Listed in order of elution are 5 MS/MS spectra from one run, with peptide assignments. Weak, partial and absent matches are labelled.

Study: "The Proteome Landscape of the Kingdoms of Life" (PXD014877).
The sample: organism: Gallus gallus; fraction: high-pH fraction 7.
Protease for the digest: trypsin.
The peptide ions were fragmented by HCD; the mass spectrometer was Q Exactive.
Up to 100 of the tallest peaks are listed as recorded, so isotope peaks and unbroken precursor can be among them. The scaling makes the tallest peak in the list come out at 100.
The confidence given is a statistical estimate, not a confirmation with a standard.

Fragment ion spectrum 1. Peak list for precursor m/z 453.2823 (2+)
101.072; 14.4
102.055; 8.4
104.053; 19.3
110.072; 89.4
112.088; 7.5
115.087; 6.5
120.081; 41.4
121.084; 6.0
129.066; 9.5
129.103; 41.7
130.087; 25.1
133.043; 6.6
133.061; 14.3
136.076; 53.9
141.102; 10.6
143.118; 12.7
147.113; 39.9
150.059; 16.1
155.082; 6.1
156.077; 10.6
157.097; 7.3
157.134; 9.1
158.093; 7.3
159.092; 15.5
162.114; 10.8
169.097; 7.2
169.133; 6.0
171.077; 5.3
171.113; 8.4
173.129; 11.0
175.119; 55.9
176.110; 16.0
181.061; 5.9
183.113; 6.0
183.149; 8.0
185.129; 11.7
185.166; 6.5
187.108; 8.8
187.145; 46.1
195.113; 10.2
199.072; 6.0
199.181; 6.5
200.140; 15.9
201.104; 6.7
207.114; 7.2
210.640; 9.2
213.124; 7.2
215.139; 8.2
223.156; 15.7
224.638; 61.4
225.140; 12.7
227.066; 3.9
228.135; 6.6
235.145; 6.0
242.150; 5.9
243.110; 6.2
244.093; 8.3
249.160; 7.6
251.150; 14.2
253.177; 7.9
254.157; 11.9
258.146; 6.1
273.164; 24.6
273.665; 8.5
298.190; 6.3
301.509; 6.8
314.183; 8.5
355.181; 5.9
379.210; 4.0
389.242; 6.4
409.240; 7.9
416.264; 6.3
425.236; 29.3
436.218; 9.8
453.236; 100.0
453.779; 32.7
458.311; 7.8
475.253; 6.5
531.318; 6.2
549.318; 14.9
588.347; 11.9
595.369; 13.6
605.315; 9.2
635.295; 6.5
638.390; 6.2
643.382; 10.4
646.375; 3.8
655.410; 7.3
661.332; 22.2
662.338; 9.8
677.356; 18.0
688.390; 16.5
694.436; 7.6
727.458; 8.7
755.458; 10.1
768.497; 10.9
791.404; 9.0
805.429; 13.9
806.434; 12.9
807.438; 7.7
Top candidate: HLQIGPLK
Estimated confidence: 80%
Alternative assignments: something unlisted, probability 20%
Marked peaks: 101.072 (Imm-Q), 110.072 (Imm-H), 129.103 (y1-H2O), 130.087 (y1-NH3), 147.113 (y1), 223.156 (a2), 251.150 (b2), 379.210 (b3), 549.318 (b5), 638.390 (y6-NH3), 646.375 (b6), 655.410 (y6), 768.497 (y7)

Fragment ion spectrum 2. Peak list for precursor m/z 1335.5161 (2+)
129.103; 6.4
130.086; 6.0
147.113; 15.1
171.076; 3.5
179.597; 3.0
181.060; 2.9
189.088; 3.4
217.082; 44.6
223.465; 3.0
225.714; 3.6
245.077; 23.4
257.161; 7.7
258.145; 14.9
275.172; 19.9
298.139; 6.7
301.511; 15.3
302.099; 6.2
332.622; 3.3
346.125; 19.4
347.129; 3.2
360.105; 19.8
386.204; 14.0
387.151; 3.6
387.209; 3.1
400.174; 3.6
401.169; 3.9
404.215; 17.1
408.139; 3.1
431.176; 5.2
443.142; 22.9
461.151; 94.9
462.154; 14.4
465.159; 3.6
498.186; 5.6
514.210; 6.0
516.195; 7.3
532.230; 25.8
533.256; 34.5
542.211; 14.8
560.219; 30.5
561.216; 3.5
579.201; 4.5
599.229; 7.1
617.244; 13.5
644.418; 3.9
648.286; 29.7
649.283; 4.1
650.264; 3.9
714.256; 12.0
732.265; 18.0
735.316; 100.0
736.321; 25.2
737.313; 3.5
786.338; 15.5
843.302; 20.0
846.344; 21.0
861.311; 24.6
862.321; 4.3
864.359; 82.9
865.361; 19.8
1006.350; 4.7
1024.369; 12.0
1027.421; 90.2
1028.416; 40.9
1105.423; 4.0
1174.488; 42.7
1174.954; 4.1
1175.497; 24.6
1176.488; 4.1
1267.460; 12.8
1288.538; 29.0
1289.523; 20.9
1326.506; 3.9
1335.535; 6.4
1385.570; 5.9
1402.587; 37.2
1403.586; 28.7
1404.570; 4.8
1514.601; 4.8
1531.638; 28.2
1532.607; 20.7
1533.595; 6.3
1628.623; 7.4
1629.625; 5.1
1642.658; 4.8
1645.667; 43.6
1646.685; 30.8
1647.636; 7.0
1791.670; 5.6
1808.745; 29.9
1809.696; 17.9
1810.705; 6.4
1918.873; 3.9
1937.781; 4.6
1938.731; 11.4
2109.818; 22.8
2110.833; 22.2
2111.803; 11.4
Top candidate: TDEDVGDEYNENNFYESDEEQK via the M+1 peak
Estimated confidence: 99%
Marked peaks: 129.103 (y1-H2O), 130.086 (y1-NH3), 147.113 (y1), 189.088 (a2), 217.082 (b2), 245.077 (int(DE)), 257.161 (y2-H2O), 258.145 (y2-NH3), 275.172 (y2), 302.099 (int(GDE)), 346.125 (b3), 347.129 (b3 13C), 360.105 (int(DED)), 386.204 (y3-H2O), 387.151 (int(EEQ)), 387.209 (y3-H2O 13C), 401.169 (int(EDVG)), 404.215 (y3), 408.139 (int(DEY)), 443.142 (b4-H2O), 461.151 (b4), 462.154 (b4 13C), 465.159 (int(GDEY)), 533.256 (y4), 542.211 (b5-H2O), 560.219 (b5), 599.229 (b6-H2O), 617.244 (b6), 648.286 (y5), 649.283 (y5 13C), 714.256 (b7-H2O), 732.265 (b7), 735.316 (y6), 736.321 (y6 13C), 843.302 (b8-H2O), 846.344 (y7-H2O), 861.311 (b8), 862.321 (b8 13C), 864.359 (y7), 865.361 (y7 13C), 1006.350 (b9-H2O), 1024.369 (b9), 1027.421 (y8), 1028.416 (y8 13C), 1174.488 (y9), 1175.497 (y9 13C), 1267.460 (b11), 1288.538 (y10), 1326.506 (precursor-NH3++), 1385.570 (y11-NH3), 1402.587 (y11), 1403.586 (y11 13C), 1514.601 (y12-NH3), 1531.638 (y12), 1628.623 (y13-NH3), 1629.625 (y13-NH3 13C), 1645.667 (y13), 1646.685 (y13 13C), 1808.745 (y14), 1937.781 (y15), 2109.818 (y17), 2110.833 (y17 13C)

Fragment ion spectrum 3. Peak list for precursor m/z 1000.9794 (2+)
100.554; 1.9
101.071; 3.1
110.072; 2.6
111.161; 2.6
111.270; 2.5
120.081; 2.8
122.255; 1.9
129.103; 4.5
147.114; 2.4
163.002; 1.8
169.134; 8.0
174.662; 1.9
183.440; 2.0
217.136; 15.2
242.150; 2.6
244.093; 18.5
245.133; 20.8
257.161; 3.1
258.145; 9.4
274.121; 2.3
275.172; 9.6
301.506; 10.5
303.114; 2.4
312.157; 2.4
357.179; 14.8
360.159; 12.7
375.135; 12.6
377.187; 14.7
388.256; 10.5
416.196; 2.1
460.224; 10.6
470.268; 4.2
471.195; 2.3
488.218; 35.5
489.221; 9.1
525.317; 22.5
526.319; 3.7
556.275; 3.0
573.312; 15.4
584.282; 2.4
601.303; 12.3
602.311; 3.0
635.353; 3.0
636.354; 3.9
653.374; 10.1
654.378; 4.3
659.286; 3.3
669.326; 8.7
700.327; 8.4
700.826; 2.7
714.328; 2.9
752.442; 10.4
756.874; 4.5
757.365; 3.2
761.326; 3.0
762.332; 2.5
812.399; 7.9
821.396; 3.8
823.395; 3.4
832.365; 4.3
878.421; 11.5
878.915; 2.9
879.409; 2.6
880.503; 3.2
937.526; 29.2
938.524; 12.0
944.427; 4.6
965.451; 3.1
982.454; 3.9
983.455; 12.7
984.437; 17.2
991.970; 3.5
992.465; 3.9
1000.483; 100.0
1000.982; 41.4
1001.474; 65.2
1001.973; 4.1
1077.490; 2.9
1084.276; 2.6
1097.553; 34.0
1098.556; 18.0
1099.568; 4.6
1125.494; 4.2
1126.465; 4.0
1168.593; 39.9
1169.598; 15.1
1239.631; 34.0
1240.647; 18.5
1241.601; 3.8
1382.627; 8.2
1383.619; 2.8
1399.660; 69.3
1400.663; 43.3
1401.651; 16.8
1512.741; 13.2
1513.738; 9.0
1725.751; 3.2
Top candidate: LMDQIC[+57.0215]AAC[+57.0215]GQVQHLQK via the M+1 peak
Estimated confidence: 99%
Marked peaks: 101.071 (Imm-Q), 110.072 (Imm-H), 129.103 (y1-H2O), 147.114 (y1), 217.136 (a2), 242.150 (int(QI)), 244.093 (int(DQ)), 245.133 (b2), 257.161 (y2-H2O), 258.145 (y2-NH3), 274.121 (int(IC[+57.0215])), 275.172 (y2), 303.114 (int(C[+57.0215]AA)), 357.179 (int(DQI)), 360.159 (b3), 375.135 (int(MDQ)), 388.256 (y3), 416.196 (int(IC[+57.0215]AA)), 460.224 (a4), 471.195 (b4-NH3), 488.218 (b4), 489.221 (b4 13C), 525.317 (y4), 526.319 (y4 13C), 573.312 (a5), 584.282 (b5-NH3), 601.303 (b5), 602.311 (b5 13C), 636.354 (y5-NH3), 653.374 (y5), 654.378 (y5 13C), 700.327 (y12++), 700.826 (y12++ 13C), 752.442 (y6), 756.874 (y13++), 761.326 (b6), 762.332 (b6 13C), 812.399 (y14-NH3++), 832.365 (b7), 878.421 (y15++), 878.915 (y15++ 13C), 880.503 (y7), 937.526 (y8), 938.524 (y8 13C), 991.970 (precursor-NH3++), 992.465 (precursor-NH3++ 13C), 1000.483 (precursor++), 1000.982 (precursor++ 13C), 1097.553 (y9), 1098.556 (y9 13C), 1099.568 (y9 13C2), 1168.593 (y10), 1169.598 (y10 13C), 1239.631 (y11), 1382.627 (y12-NH3), 1383.619 (y12-NH3 13C), 1399.660 (y12), 1400.663 (y12 13C), 1512.741 (y13), 1513.738 (y13 13C)

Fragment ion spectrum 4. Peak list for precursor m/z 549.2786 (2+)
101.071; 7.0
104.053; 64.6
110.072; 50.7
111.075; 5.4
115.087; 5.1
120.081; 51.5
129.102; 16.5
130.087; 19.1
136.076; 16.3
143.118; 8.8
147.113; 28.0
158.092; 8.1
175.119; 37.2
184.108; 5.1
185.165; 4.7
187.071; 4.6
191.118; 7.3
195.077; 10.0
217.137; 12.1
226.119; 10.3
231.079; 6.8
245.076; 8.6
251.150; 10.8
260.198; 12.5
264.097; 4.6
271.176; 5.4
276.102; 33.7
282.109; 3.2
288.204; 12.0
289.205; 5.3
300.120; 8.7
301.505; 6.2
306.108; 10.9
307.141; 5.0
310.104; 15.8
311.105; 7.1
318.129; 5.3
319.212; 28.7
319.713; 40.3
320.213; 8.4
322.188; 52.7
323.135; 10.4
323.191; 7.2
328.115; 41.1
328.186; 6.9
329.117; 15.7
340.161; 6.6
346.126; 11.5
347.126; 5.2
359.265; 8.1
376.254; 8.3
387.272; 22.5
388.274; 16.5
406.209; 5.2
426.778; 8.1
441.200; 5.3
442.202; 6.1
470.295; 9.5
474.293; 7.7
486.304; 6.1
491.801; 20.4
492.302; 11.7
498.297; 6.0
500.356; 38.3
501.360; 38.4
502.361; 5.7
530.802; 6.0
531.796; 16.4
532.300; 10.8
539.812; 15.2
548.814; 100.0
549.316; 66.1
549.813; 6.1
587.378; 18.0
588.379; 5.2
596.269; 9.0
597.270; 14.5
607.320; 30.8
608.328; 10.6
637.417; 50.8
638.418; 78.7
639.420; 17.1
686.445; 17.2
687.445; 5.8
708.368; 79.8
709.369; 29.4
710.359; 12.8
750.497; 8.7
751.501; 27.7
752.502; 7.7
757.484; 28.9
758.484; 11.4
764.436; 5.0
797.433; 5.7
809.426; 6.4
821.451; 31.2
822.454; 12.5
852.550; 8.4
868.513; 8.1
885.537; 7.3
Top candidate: SGMITGLDFR via the M+1 peak
Estimated confidence: 99%
Marked peaks: 104.053 (Imm-M), 120.081 (Imm-F), 158.092 (y1-NH3), 175.119 (y1), 276.102 (b3), 322.188 (y2), 323.191 (y2 13C), 607.320 (y5), 608.328 (y5 13C), 708.368 (y6), 709.369 (y6 13C), 821.451 (y7), 822.454 (y7 13C)

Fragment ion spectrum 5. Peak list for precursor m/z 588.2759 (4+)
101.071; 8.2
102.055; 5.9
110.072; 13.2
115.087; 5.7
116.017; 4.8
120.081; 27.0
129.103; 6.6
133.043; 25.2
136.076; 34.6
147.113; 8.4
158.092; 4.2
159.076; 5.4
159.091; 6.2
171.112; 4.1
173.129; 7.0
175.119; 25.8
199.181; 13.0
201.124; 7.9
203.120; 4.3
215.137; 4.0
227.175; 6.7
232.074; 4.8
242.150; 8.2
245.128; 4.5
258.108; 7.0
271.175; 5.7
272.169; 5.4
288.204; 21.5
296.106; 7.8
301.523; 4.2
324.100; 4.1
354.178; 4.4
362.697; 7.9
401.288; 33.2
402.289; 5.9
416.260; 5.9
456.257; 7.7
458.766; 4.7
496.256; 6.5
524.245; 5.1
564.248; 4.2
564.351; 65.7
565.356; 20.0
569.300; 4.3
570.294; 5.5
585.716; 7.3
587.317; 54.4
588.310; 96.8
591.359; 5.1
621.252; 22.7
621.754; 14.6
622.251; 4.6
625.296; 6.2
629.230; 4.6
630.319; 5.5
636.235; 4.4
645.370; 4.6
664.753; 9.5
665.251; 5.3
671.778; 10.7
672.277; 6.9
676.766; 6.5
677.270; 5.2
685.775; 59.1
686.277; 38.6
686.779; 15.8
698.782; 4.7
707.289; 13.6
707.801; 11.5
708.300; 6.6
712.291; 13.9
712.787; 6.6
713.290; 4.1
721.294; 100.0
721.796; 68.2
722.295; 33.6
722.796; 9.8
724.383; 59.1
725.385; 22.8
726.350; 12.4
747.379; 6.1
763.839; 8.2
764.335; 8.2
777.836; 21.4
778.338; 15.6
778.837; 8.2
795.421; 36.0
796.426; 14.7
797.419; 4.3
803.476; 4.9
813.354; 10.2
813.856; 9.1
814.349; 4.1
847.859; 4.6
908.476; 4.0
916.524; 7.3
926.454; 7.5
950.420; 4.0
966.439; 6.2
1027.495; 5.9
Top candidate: IGTHDGTFHC[+57.0215]DEALAC[+57.0215]YLLR via the M+1 peak
Estimated confidence: 99%
Marked peaks: 102.055 (Imm-E), 110.072 (Imm-H), 120.081 (Imm-F), 133.043 (Imm-C(cam)), 136.076 (Imm-Y), 158.092 (y1-NH3), 159.076 (int(GT)), 171.112 (b2), 175.119 (y1), 199.181 (int(LL-CO)), 227.175 (int(LL)), 232.074 (int(AC[+57.0215])), 271.175 (y2-NH3), 288.204 (y2), 296.106 (int(C[+57.0215]Y-CO)), 324.100 (int(C[+57.0215]Y)), 354.178 (y5-NH3++), 362.697 (y5++), 401.288 (y3), 402.289 (y3 13C), 524.245 (b5), 564.351 (y4), 565.356 (y4 13C), 621.252 (b11++), 621.754 (b11++ 13C), 622.251 (b11++ 13C2), 676.766 (b12-H2O++), 677.270 (b12-H2O++ 13C), 685.775 (b12++), 686.277 (b12++ 13C), 686.779 (b12++ 13C2), 712.291 (b13-H2O++), 712.787 (b13-H2O++ 13C), 713.290 (b13-H2O++ 13C2), 721.294 (b13++), 721.796 (b13++ 13C), 722.295 (b13++ 13C2), 722.796 (b13++ 13C3), 724.383 (y5), 725.385 (y5 13C), 777.836 (b14++), 778.338 (b14++ 13C), 778.837 (b14++ 13C2), 795.421 (y6), 796.426 (y6 13C), 813.354 (b15++), 813.856 (b15++ 13C), 966.439 (b9)